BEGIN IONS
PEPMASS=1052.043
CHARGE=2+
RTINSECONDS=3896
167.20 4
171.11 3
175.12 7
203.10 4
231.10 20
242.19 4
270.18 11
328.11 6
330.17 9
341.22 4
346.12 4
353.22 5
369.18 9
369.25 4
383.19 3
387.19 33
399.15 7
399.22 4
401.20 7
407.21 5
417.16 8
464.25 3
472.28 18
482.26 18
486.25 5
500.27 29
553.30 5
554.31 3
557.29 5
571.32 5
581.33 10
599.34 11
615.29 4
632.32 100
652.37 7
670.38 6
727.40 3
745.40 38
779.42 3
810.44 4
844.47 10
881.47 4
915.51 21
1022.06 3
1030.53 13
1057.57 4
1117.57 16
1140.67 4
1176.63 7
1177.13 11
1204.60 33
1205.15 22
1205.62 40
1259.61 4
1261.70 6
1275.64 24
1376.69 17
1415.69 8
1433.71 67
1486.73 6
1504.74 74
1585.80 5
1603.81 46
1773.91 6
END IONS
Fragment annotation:
175.12 → y1 +R
407.21 → y3 +TM
632.32 → y5 +PQ
745.40 → y6 +L
844.47 → y7 +V
915.51 → y8 +A
1030.53 → y9 +D
1117.57 → y10 +S
1204.60 → y11 +S
1275.64 → y12 +A
1376.69 → y13 +T
1433.71 → y14 +G
1504.74 → y15 +A
1603.81 → y16 +V
1773.91 → y18 +GI
231.10 → b2 +TE
330.17 → b3 +V
387.19 → b4 +G
500.27 → b5 +I
599.34 → b6 +V
670.38 → b7 +A
727.40 → b8 +G
1259.61 → b14
615.29 → y5-17
1415.69 → y14-18
1486.73 → y15-18
1585.80 → y16-18
369.18 → b4-18
482.26 → b5-18
581.33 → b6-18
652.37 → b7-18
810.44 → b9-18
881.47 → b10-18
203.10 → a2
472.28 → a5
171.11 → internal GI
270.18 → internal VGI
341.22 → internal GIVA
369.25 → internal VGIV
399.22 → internal EVGI
Sequences that fit:
1) TEVGIVAGTASSDAVLPQTMR, high, 99%
Modifications: none
Formula: C88H151N25O32S
Intensity explained: 80%
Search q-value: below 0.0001
Protein: Sodium:dicarboxylate symporter (Pden_4368, A1BA88)
Species: Paracoccus denitrificans
Observed mass: 2102.071 Da

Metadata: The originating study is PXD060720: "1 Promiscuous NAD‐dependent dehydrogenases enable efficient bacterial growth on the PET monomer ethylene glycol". The sample analysed here came from Paracoccus denitrificans SD1. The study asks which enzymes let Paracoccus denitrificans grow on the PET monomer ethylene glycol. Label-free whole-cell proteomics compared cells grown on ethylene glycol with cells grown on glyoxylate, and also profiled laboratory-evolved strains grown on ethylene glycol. Sample details: material: cells. Digestion: trypsin. Precursors were fragmented using HCD; instrument: Orbitrap Exploris 480.